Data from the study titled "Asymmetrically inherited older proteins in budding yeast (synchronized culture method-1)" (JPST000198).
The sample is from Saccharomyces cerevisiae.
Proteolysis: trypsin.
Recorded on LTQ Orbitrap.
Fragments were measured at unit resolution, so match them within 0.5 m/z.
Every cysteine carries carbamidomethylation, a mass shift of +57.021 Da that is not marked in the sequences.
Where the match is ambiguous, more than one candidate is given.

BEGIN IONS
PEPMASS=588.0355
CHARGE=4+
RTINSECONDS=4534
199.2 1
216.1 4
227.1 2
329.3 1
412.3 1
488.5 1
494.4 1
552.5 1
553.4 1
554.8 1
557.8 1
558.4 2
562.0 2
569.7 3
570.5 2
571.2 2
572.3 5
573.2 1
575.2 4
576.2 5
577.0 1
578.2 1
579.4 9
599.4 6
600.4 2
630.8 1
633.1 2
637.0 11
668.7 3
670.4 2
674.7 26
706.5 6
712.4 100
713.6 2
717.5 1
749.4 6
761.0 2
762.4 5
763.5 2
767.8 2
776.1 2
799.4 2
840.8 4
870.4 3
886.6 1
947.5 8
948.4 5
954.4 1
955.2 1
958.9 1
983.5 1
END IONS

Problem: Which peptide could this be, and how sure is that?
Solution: SQLLYSHSLAHELAEYCEAK, 99%

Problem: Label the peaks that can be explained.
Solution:
712.4  y18+++
674.7  y17+++
637.0  y16+++
216.1  b2+
840.8  b15++
870.4  y7+
761.0  y13++
670.4  y5+
799.4  y6+

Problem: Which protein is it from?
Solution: Low specificity L-threonine aldolase (GLY1, P37303), residues 264 to 283.

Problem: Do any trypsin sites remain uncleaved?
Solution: The peptide contains none.

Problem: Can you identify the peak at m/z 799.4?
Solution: For m/z 799.4, the assignment is y6+: the last 6 residues (EYCEAK), charge 1+.

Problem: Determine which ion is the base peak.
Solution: At m/z 712.4: y18+++, corresponding to the last 18 residues (LLYSHSLAHELAEYCEAK), charge 3+.